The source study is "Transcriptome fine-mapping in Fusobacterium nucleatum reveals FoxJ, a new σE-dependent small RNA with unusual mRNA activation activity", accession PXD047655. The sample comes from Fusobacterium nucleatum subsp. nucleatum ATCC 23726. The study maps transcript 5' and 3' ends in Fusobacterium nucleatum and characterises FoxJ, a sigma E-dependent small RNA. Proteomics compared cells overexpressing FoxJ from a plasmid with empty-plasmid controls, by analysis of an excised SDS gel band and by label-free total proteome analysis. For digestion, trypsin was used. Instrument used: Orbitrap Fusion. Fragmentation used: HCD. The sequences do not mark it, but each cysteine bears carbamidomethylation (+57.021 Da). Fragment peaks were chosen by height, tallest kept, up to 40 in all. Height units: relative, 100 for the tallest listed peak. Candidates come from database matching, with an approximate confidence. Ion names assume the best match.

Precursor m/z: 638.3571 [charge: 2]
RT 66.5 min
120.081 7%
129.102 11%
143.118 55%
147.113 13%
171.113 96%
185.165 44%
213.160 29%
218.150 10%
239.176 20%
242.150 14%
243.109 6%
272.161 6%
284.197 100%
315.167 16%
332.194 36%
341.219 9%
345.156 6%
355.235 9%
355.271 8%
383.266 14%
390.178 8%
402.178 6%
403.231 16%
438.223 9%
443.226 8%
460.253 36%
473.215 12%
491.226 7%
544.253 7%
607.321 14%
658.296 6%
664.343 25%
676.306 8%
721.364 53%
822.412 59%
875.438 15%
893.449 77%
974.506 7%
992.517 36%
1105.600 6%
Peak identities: 147.113 -> y1, 218.150 -> y2, 332.194 -> y3, 403.231 -> y4, 460.253 -> y5, 607.321 -> y6, 664.343 -> y7, 721.364 -> y8, 822.412 -> y9, 893.449 -> y10, 992.517 -> y11, 1105.600 -> y12, 171.113 -> b2, 284.197 -> b3, 383.266 -> b4, 129.102 -> y1-H2O, 315.167 -> y3-NH3, 443.226 -> y5-NH3, 875.438 -> y10-H2O, 438.223 -> y10-H2O++, 974.506 -> y11-H2O, 143.118 -> a2, 355.271 -> a4, 185.165 -> VI-CO internal, 213.160 -> VI internal, 243.109 -> GAN internal, 272.161 -> VAT internal, 390.178 -> FGAN internal, 120.081 -> F immonium
Candidate peptides:
- AVIVATGGFGANAK: 99%
Mods: none; Explained intensity: 89%; Backbone bonds with an ion: 12 of 13; Species: Fusobacterium nucleatum; Measured neutral mass: 1274.700 Da; Residues whose order the peaks leave open: A1-V2